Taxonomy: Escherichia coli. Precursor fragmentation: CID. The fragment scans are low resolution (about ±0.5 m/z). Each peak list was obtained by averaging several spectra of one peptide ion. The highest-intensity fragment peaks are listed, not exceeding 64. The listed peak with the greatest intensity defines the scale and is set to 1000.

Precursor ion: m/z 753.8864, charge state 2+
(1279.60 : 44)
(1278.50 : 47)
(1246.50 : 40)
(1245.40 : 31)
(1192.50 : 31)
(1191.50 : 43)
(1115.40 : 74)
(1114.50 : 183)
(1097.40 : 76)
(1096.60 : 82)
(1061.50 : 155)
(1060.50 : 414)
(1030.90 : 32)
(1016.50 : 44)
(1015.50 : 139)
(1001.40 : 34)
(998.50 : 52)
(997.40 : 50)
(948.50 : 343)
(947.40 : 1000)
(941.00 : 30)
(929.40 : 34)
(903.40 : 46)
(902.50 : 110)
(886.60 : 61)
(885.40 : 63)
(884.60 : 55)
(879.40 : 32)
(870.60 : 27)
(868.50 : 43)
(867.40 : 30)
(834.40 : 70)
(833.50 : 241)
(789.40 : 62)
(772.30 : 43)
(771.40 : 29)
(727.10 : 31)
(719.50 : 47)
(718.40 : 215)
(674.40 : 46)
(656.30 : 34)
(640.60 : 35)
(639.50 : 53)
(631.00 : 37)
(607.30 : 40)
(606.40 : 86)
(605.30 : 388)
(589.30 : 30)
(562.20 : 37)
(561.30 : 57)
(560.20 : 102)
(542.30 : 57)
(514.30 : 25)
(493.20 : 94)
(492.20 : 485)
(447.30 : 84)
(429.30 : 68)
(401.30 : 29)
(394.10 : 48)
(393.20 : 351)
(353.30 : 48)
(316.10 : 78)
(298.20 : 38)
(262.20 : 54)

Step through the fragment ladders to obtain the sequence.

The precursor ion (m/z 753.8864, charge 2+) has a neutral mass of 1505.758 Da.

The y series goes from the C-terminus, and its starting value is water plus a proton (19.018):
y2 262.20: +243.18 = a mass that would fit D + K/Q, or E + N, or G + W, or R + S
y3 393.20: +131.00 = M
y4 492.20: +99.00 = V
y5 605.30: +113.10 = L/I
y6 718.40: +113.10 = L/I
y7 833.50: +115.10 = D
y8 947.40: +113.90 = N
y9 1060.50: +113.10 = L/I
y10 1191.50: +131.00 = M
Remaining mass between the last y ion and MH+: 315.27 = a mass that would fit E + W

b ladder, starting at 1.007 for a proton, read from the N-terminus:
b 316.10: +315.09 = a mass that would fit E + W
b 447.30: +131.20 = M
b 560.20: +112.90 = L/I
b 674.40: +114.20 = N
b 789.40: +115.00 = D
b 902.50: +113.10 = L/I
b 1015.50: +113.00 = L/I
b 1114.50: +99.00 = V
End of the b ladder to MH+ - H2O: 374.25 = a gap (residues unknown)

What the steps support is (315.09 Da)MLNDLLVM(243.18 Da); they leave the rest open. L stands for leucine or isoleucine, which have the same mass.

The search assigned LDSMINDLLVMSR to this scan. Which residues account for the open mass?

315.09 Da is LDS, whose residues add up to 315.143.
243.18 Da is SR, whose residues add up to 243.133.
Its calculated mass is 1505.758 Da, and the precursor gives 1505.758.

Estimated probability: 99%
Fragment assignments:
y(2) 262.20
b(3)-H2O 298.20
b(3) 316.10
y(3) 393.20
y(3) 13C 394.10
b(4) 447.30
y(4) 492.20
y(4) 13C 493.20
b(5)-H2O 542.30
b(5) 560.20
y(5) 605.30
y(5) 13C 606.40
b(6)-H2O 656.30
b(6) 674.40
y(6) 718.40
y(6) 13C 719.50
b(7)-H2O 771.40
b(7)-NH3 772.30
b(7) 789.40
y(7) 833.50
y(7) 13C 834.40
b(8)-NH3 885.40
b(8) 902.50
b(8) 13C 903.40
y(8)-H2O 929.40
y(8) 947.40
y(8) 13C 948.50
b(9)-H2O 997.40
b(9)-NH3 998.50
b(9) 1015.50
b(9) 13C 1016.50
y(9) 1060.50
y(9) 13C 1061.50
b(10)-H2O 1096.60
b(10) 1114.50
b(10) 13C 1115.40
y(10) 1191.50
y(10) 13C 1192.50